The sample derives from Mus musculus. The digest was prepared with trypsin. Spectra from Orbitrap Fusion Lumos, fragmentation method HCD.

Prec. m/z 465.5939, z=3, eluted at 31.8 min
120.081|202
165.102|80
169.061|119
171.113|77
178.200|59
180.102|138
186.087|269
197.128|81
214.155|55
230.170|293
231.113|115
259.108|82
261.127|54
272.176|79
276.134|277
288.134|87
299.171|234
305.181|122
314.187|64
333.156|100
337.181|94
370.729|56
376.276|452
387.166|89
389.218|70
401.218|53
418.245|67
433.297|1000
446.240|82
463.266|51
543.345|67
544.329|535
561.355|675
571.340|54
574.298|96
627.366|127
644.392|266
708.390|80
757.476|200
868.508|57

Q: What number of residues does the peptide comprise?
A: Length: 10 residues.

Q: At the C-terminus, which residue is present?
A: Lysine (K)

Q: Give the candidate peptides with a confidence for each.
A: IGQFQLM[+15.9949]QGK[+229.1629] (prob. 0.99)

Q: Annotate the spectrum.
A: 120.081 = immonium F; 171.113 = b2; 186.087 = int. GQ; 230.170 = cleaved tag; 261.127 = int. LM[+15.9949]; 276.134 = int. QF; 299.171 = b3; 333.156 = int. GQF; 376.276 = y1; 389.218 = int. FQL; 418.245 = a4; 433.297 = y2; 446.240 = b4; 543.345 = y3-H2O; 544.329 = y3-NH3; 561.355 = y3; 574.298 = b5; 644.392 = y4-CH4SO; 708.390 = y4; 757.476 = y5-CH4SO

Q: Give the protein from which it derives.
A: Isovaleryl-CoA dehydrogenase, mitochondrial (Ivd, Q9JHI5), residues 317 to 326.

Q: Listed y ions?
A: y1, y2, y3 and y4.

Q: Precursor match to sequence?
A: Expected m/z 465.5936; deviation +0.6 ppm.

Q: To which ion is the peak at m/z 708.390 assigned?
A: The ion at m/z 708.390 is y4, corresponding to the last 4 residues (MQGK), charge 1+.